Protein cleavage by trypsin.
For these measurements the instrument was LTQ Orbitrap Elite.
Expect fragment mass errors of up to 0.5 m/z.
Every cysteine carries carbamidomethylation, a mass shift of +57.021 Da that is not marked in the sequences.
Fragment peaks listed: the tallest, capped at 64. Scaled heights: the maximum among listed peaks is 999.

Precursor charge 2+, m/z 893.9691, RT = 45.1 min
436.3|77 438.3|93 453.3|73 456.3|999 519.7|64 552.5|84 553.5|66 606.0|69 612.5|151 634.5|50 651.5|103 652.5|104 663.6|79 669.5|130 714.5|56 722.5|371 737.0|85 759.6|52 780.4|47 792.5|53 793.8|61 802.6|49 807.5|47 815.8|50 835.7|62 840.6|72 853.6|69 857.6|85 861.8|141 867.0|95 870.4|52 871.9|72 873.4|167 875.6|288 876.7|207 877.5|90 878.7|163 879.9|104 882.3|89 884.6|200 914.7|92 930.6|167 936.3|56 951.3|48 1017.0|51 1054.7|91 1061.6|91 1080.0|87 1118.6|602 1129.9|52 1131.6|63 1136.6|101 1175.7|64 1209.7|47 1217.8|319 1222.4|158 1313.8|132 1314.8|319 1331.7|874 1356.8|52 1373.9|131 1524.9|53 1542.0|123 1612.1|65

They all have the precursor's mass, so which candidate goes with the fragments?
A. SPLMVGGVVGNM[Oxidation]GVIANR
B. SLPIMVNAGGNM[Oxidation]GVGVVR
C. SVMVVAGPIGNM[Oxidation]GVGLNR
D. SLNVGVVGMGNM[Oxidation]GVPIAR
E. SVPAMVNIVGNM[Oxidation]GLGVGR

Best fit: D
Matched b and y ions: 2 for A, 2 for B, 1 for C, 17 for D and 3 for E.

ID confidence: 95%
Labelled peaks: 453.3 (b5-H2O+); 456.3 (y4+); 552.5 (b6-H2O+); 612.5 (y6+); 651.5 (b7-H2O+); 652.5 (b7-NH3+); 669.5 (b7+); 737.0 (y15++); 759.6 (y7+); 840.6 (b9-NH3+); 857.6 (b9+); 873.4 (y8+); 914.7 (b10+); 930.6 (y9+); 1061.6 (y10+); 1118.6 (y11+); 1175.7 (b12+); 1217.8 (y12+); 1313.8 (b14-H2O+); 1314.8 (b14-NH3+); 1331.7 (b14+); 1356.8 (y14-NH3+); 1373.9 (y14+); 1524.9 (b16-NH3+); 1542.0 (b16+)